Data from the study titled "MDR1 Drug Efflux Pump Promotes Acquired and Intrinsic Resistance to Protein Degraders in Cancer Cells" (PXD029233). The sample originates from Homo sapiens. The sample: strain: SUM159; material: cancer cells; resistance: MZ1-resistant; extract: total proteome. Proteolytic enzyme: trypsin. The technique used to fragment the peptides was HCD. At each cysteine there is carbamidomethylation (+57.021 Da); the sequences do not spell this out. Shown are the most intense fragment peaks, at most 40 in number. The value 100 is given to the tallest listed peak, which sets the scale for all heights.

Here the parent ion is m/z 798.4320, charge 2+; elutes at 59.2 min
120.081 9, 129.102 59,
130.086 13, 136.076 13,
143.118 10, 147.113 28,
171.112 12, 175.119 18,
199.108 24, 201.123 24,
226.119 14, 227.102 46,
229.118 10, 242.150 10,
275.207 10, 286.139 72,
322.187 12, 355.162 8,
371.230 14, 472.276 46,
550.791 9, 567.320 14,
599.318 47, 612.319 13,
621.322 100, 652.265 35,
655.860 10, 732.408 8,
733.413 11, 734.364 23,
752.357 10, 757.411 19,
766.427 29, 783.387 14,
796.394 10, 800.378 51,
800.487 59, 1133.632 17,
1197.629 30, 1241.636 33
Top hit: AVDIPHM[+15.9949]DIEALKK
Estimated confidence: 90%
Calculated monoisotopic mass: 1594.8389 Da
Matched intensity: 36%
Bond coverage: 6 of 13
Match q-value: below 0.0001
Taxon: Homo sapiens
Order not fixed by the main ion series: A1-V2, H6-L12
Assignments: 129.102 y1-H2O; 130.086 y1-NH3; 143.118 a2; 147.113 y1; 171.112 b2; 275.207 y2; 286.139 b3; 550.791 y9 2+; 567.320 y10-CH4SO 2+; 599.318 y10 2+; 655.860 y11 2+; 766.427 precursor-CH4SO 2+; 1133.632 y10-CH4SO; 1197.629 y10